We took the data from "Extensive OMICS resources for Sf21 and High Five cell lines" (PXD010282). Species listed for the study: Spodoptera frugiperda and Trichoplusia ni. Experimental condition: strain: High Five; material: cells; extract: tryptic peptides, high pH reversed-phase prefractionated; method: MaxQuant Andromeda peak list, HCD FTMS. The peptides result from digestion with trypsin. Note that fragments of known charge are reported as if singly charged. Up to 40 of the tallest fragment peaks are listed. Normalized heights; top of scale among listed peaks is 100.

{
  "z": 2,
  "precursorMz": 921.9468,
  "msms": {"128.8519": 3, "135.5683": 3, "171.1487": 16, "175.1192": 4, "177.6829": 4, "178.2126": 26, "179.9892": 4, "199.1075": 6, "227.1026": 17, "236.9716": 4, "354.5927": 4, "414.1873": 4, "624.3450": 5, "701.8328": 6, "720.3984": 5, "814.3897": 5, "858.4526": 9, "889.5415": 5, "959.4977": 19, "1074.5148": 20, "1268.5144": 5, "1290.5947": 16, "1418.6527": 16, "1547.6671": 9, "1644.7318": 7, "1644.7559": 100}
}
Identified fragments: 175.1192 y1 +R, 624.3450 y5, 959.4977 y8 +STF, 1074.5148 y9 +D, 1290.5947 y11 +SE, 1418.6527 y12 +Q, 1547.6671 y13 +E, 1644.7559 y14 +P, 171.1487 a2, 199.1075 int PE-CO, 227.1026 int PE
Possible identities:
- VVPEQSEDSTFGTYKR: 99%
Precursor mass error: -0.3 ppm; Backbone bonds with an ion: 8 of 15; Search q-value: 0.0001; Protein match: 6-phosphogluconolactonase (LOC113503107, A0A7E5WIW6); Taxon: Trichoplusia ni